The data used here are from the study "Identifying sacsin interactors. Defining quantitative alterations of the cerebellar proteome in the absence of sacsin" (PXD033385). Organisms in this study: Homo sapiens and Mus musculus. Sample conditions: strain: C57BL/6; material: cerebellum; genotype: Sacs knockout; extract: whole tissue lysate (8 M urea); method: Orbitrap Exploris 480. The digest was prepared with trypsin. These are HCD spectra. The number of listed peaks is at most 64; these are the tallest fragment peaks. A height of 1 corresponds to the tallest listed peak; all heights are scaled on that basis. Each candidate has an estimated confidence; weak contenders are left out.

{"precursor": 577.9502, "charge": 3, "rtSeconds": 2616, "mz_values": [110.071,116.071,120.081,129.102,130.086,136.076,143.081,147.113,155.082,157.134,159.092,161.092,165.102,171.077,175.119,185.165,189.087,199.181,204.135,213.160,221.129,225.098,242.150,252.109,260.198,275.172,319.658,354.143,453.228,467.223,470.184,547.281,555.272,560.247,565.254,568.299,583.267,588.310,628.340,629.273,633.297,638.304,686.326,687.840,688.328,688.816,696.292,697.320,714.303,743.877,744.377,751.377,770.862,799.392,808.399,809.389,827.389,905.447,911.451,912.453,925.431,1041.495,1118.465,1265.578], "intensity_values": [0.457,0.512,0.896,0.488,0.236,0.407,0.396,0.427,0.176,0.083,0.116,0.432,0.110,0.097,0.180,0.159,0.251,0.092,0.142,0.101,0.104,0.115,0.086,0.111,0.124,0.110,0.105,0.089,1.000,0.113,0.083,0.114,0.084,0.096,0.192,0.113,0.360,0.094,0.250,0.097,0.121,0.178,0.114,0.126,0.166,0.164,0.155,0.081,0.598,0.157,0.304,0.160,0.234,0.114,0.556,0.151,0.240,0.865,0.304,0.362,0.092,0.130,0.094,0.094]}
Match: GGHMSLMLPGYNQAAGK (confidence 99%)
Mods: none | Theoretical neutral mass: 1730.8232 Da | Error: +3.2 ppm | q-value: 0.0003 | Species: Mus musculus | Observed mass: 1730.829 Da
Peak annotations: 110.071 -> immonium H; 129.102 -> y1-H2O+; 130.086 -> y1-NH3+; 136.076 -> immonium Y; 143.081 -> internal AA; 147.113 -> y1+; 155.082 -> internal PG; 204.135 -> y2+; 252.109 -> b3+; 275.172 -> y3+; 453.228 -> y9++; 470.184 -> b5+; 555.272 -> a6+; 560.247 -> internal PGYNQ; 565.254 -> b6-H2O+; 583.267 -> b6+; 588.310 -> y6+; 696.292 -> b7-H2O+; 714.303 -> b7+; 751.377 -> y7+; 799.392 -> a8+; 808.399 -> y8+; 827.389 -> b8+; 905.447 -> y9+